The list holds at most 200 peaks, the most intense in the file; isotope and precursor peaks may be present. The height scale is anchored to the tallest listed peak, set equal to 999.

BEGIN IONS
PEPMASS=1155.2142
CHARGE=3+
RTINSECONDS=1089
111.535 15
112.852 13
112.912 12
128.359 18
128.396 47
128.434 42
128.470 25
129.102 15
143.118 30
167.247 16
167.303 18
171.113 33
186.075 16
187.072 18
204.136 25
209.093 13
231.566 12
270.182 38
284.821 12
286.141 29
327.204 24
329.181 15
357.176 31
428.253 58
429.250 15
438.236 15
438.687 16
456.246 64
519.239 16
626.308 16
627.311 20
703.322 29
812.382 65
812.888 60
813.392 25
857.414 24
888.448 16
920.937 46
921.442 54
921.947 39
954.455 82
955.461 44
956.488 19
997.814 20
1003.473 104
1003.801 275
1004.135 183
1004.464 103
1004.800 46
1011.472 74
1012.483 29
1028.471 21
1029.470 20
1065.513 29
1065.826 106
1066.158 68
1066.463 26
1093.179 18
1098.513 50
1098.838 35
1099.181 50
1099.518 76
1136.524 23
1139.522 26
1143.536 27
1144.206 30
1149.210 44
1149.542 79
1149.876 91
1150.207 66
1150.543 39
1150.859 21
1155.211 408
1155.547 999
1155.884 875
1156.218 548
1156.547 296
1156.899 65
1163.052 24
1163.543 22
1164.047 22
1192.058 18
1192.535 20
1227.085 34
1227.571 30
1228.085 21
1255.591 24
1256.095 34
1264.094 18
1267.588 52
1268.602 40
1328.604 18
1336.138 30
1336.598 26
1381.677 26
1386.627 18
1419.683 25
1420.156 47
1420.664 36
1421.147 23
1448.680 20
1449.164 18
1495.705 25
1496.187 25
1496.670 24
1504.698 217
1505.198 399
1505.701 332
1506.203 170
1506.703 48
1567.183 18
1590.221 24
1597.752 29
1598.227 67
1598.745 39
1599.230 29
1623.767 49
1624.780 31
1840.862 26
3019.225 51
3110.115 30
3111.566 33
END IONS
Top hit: GLVGEP[Oxidation]GP[Oxidation]AGSKGESGNKGEP[Oxidation]GSVGAQGPPGPSGEEGK (confidence 40%); else another sequence or form (confidence 60%)
Precursor neutral mass: 3462.621 Da
Interpreted peaks: y1-H2O = 129.10, a2 = 143.12, b2 = 171.11, internal-GE = 187.07, y2 = 204.14, b3 = 270.18, internal-VGE = 286.14, b4 = 327.20, internal-P[Oxidation]GSV = 357.18, a5 = 428.25, b5-H2O = 438.24, b5 = 456.25, y5 = 519.24, b7 = 626.31, y7 = 703.32, y18++ = 812.38, y18++ isotope = 812.89, y18++ 2nd isotope = 813.39, y9 = 857.41, b20++ = 920.94, b20++ isotope = 921.44, b20++ 2nd isotope = 921.95, b11 = 954.46, b11 isotope = 955.46, y11 = 1011.47, y11 isotope = 1012.48, b12-NH3 = 1065.51, y24++ = 1098.51, y12 = 1139.52, prec-H2O+++ = 1149.21, prec-H2O+++ isotope = 1149.54, prec-H2O+++ 2nd isotope = 1149.88, prec-H2O+++ 3rd isotope = 1150.21, prec+++ = 1155.21, prec+++ isotope = 1155.55, prec+++ 2nd isotope = 1155.88, prec+++ 3rd isotope = 1156.22, b26++ = 1163.05, b27++ = 1227.09, b28++ = 1255.59, b28++ isotope = 1256.10, y14 = 1267.59, y14 isotope = 1268.60, y31++ = 1419.68, y33-H2O++ = 1495.71, y33-NH3++ = 1496.19, y33++ = 1504.70, y33++ isotope = 1505.20, y33++ 2nd isotope = 1505.70, y33++ 3rd isotope = 1506.20, y35++ = 1597.75, y18 = 1623.77, y18 isotope = 1624.78, b20 = 1840.86

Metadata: Sample species: Mus musculus. Conditions of this sample: material: primary myoblasts; genotype: floxed control (Tnf flox); time: 2 days differentiation; extract: nuclear protein fraction. Proteins were proteolysed with trypsin. The measurements used Orbitrap Exploris 480 as the mass spectrometer and HCD for fragmentation.